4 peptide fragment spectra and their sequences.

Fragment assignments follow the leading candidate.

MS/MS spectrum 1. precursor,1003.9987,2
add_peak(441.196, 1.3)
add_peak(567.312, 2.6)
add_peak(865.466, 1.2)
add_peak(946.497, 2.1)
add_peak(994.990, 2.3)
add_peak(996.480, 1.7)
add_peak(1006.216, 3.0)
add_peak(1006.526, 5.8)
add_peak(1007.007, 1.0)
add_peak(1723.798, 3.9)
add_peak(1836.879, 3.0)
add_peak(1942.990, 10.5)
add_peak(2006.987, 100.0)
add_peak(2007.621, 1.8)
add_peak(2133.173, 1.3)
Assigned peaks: y5+ 567.312; y8+ 946.497; y14+ 1723.798; y15+ 1836.879; precursor-H2O++ 994.990; precursor+ 2006.987
First choice: GIIC(cam)M(ox)EDLIHEIYTVGK (90%)
Precursor mass error: -1.2 ppm; Explained intensity: 81%; Protein: Large ribosomal subunit protein uL30 (Rpl7, P14148)

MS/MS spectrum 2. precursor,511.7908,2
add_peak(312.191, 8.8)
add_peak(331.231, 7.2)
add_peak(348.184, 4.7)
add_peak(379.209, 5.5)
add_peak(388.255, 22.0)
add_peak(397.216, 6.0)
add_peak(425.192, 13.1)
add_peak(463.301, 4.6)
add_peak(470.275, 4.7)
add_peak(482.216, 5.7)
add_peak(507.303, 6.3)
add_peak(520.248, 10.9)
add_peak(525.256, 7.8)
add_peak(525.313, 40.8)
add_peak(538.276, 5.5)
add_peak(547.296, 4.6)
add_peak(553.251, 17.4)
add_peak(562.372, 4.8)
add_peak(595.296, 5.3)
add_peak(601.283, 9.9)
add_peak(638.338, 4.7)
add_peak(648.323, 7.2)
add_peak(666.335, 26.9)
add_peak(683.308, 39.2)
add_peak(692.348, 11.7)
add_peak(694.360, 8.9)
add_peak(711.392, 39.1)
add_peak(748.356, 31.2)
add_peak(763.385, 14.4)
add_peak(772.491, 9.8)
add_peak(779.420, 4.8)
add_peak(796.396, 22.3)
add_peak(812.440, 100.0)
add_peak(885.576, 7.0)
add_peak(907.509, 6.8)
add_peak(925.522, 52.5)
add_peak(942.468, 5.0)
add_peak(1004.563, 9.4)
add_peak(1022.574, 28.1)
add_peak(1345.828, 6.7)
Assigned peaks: y3+ 331.231; y4+ 388.255; y5+ 525.313; y6+ 711.392; y7+ 812.440; y8+ 925.522; b3+ 312.191; b6+ 692.348; b7+ 763.385; y6-NH3+ 694.360; y8-H2O+ 907.509; precursor+ 1022.574; HGAL internal 379.209; TWH internal 425.192; TWHG internal 482.216; LTWH internal 538.276
First choice: PLTWHGALK (99%)
Precursor mass error: -3.8 ppm; Explained intensity: 59%; Protein: Lymphocyte antigen 75 (Ly75, Q60767)

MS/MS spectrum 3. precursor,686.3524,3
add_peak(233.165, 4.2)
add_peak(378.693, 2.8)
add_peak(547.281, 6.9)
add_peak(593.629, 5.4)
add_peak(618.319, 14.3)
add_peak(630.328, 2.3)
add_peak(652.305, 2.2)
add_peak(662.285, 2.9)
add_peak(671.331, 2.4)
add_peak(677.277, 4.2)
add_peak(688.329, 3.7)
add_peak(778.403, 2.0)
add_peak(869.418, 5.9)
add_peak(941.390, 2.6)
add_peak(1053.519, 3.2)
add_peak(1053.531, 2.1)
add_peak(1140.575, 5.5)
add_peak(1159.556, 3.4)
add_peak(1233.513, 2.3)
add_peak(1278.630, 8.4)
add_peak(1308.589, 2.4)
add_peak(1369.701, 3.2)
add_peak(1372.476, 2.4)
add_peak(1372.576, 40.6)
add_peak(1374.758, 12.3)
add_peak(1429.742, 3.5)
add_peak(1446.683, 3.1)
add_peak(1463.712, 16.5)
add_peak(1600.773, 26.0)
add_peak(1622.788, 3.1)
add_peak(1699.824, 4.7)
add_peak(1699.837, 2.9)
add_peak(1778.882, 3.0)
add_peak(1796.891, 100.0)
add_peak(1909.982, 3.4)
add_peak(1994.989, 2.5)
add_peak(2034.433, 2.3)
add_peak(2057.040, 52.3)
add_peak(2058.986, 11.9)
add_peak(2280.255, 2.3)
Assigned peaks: y5+ 547.281; y6+ 618.319; y9+ 869.418; y11+ 1053.531; y12+ 1140.575; y14+ 1463.712; y15+ 1600.773; y16+ 1699.837; y17+ 1796.891; y18+ 1909.982; y14-NH3+ 1446.683; y17-H2O+ 1778.882; a2+ 233.165; precursor+ 2057.040
First choice: FLPVHWHSALGGHATGVDR (99%)
Precursor mass error: -1.8 ppm; Explained intensity: 64%; Protein: SEC23-interacting protein (Sec23ip, Q6NZC7)

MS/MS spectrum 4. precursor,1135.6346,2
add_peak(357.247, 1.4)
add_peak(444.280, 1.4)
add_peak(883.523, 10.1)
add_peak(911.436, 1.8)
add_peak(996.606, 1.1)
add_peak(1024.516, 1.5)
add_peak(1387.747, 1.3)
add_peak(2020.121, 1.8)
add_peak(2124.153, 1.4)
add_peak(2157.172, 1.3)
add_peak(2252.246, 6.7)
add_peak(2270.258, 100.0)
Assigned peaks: y3+ 357.247; y4+ 444.280; y8+ 883.523; y9+ 996.606; y18+ 2020.121; y19+ 2157.172; b8+ 911.436; b9+ 1024.516; b12+ 1387.747; b19+ 2124.153; precursor+ 2270.258
First choice: LHTTASNWLHLIPQTLSPLK (90%)
Precursor mass error: -1.6 ppm; Explained intensity: 95%; Protein: Cytoplasmic dynein 1 heavy chain 1 (Dync1h1, Q9JHU4)

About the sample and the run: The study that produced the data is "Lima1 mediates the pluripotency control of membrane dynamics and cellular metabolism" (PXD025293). Material from Mus musculus was analysed. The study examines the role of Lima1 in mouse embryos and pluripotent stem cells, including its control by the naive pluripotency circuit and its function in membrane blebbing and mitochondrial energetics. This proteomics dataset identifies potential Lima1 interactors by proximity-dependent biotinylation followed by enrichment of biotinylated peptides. Digestion of the proteins employed trypsin. Which instrument? timsTOF Pro. The peak lists were processed by MaxQuant, which moves fragments of known charge to their 1+ m/z.